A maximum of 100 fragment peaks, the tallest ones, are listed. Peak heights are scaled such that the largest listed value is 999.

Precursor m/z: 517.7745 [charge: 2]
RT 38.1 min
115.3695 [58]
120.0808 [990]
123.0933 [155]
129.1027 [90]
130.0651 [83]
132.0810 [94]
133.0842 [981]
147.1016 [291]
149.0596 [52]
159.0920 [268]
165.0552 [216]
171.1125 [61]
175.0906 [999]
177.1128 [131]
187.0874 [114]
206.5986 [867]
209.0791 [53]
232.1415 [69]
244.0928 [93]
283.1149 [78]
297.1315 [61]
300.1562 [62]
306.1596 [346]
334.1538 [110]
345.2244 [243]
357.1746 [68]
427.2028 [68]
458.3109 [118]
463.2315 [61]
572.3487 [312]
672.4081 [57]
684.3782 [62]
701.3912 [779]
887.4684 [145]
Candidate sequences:
1) FWENIIGR, almost certain, 99%
Modifications: none
Theoretical neutral mass: 1033.5345 Da
Mass error: -0.1 ppm
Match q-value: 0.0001
Source protein: Thermostable carboxypeptidase 1 (PF0456, Q8U3L0)
Organism: Pyrococcus furiosus
Order not fixed by the main ion series: G7-R8
Fragment assignments: immonium F = 120.0808, immonium W = 159.0920, internal IG = 171.1125, y2 = 232.1415, internal EN = 244.0928, a2 = 306.1596, b2 = 334.1538, y3 = 345.2244, internal ENI = 357.1746, y4 = 458.3109, y5 = 572.3487, y6 = 701.3912, y7 = 887.4684

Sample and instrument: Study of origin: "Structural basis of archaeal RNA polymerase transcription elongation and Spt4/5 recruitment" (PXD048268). Source species: Pyrococcus furiosus. Conditions of this sample: material: His-tag affinity eluate from cell lysate; genotype: His-tagged rpoD (RNA polymerase subunit D); treatment: pulldown bait: His-tagged RNA polymerase; time: 12 hours growth; medium: half-strength SME with yeast extract, peptone, pyruvate; setting: 95 °C, anaerobic. Digestion of the proteins employed trypsin. Spectrometer: Q Exactive HF.